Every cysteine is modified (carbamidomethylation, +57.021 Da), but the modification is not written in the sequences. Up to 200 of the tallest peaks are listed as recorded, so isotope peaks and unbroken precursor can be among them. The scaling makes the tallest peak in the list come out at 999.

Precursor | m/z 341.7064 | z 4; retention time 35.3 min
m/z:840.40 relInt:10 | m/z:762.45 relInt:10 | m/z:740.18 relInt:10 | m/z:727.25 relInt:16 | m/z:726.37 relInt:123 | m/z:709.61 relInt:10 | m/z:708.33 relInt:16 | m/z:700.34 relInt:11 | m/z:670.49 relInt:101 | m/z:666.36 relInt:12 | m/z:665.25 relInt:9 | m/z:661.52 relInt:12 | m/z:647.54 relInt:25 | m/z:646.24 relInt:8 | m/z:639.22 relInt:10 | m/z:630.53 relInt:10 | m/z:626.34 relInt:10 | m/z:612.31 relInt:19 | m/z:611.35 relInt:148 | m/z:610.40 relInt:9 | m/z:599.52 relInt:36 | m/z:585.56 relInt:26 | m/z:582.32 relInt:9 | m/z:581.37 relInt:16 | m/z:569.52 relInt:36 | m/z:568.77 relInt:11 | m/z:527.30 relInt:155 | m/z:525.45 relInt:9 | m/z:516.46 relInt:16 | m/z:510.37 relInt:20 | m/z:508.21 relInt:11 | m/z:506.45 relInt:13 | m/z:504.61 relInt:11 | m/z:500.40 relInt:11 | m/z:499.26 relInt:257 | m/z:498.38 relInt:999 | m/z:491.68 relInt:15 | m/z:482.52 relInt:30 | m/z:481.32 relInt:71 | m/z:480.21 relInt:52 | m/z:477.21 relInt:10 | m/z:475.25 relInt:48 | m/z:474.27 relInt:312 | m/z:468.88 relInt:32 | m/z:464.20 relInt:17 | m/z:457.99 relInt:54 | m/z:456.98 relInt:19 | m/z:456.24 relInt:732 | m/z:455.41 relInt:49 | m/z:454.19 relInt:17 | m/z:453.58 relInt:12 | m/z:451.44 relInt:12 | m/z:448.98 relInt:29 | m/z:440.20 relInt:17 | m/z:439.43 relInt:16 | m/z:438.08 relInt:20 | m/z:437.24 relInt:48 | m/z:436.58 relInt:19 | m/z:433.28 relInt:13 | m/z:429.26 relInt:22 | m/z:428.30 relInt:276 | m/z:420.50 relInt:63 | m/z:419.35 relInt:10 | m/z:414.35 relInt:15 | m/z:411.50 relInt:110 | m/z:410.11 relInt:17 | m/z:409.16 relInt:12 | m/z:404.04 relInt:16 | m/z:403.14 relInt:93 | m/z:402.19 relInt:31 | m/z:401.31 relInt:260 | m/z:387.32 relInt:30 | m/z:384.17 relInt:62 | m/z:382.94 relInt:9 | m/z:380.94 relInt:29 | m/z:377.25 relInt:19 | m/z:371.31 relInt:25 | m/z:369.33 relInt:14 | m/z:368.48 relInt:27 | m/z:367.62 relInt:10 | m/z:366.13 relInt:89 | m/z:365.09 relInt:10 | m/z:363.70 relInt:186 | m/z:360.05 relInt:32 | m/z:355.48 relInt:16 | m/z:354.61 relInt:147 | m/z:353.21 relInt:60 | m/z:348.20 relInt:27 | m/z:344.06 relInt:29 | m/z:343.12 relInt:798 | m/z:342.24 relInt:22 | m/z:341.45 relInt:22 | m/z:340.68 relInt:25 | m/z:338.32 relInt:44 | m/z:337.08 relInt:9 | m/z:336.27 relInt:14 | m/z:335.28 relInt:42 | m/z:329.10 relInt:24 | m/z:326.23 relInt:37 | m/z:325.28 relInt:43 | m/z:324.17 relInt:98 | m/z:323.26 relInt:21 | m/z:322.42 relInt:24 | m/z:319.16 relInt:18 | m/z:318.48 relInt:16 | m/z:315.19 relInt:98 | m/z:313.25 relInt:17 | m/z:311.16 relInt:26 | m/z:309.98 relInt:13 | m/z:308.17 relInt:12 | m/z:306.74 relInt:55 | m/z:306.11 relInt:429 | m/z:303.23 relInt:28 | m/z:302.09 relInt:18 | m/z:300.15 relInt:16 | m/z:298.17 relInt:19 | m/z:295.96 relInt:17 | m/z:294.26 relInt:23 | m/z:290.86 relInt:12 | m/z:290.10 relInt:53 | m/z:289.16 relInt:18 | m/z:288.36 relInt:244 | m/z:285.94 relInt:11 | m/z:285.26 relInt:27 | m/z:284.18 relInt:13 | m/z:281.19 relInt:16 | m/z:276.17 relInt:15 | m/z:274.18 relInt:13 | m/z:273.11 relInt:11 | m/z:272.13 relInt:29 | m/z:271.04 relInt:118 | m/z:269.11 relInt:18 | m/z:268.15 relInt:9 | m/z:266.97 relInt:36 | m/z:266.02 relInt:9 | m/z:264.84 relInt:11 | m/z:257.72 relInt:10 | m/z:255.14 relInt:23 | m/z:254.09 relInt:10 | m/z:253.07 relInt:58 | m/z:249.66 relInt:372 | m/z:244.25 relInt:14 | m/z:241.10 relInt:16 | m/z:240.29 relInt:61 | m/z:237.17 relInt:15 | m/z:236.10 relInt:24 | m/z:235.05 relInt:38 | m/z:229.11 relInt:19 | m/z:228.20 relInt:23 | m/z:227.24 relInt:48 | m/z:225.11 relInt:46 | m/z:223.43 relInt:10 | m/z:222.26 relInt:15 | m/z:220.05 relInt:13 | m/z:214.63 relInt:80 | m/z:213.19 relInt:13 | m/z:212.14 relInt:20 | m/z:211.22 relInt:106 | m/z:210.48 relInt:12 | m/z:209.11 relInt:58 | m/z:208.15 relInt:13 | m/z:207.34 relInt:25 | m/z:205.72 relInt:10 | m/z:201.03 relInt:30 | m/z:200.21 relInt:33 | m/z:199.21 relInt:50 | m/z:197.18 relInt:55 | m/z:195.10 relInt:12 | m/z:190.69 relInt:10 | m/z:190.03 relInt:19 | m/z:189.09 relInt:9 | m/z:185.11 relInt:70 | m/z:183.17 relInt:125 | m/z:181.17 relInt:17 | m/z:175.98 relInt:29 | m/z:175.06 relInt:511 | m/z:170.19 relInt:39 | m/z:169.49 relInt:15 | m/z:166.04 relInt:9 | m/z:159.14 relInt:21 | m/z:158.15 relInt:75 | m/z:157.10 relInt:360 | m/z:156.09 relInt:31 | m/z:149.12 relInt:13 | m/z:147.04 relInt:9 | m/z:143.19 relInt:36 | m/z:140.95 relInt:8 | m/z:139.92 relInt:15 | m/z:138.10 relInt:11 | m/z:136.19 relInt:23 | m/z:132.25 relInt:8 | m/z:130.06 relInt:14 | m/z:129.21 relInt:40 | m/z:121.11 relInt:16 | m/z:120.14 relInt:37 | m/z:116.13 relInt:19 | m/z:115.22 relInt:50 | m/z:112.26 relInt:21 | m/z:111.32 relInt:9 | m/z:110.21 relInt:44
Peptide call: RDPEIGVPLVLR, probability 0.98
PTMs: none
Calculated monoisotopic mass: 1362.7983 Da
Mass error: -1.3 ppm
Bond coverage: 5 of 11
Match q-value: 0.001
Observed mass: 1362.796 Da
Peaks accounted for: 157.10 = y1-H2O; 175.06 = y1; 249.66 = b4^2+; 288.36 = y2; 306.11 = b5^2+; 387.32 = y3; 498.38 = b4 or y9^2+; 611.35 = b5; 612.31 = b5 M+1

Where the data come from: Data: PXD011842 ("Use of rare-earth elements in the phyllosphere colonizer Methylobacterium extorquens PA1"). Source species: Methylorubrum extorquens PA1. Sample conditions: strain: PA1; material: bacterial cells. Proteins were proteolysed with trypsin. Fragmentation by HCD; spectra measured on Orbitrap Fusion. The fragment scans are low resolution (about ±0.5 m/z).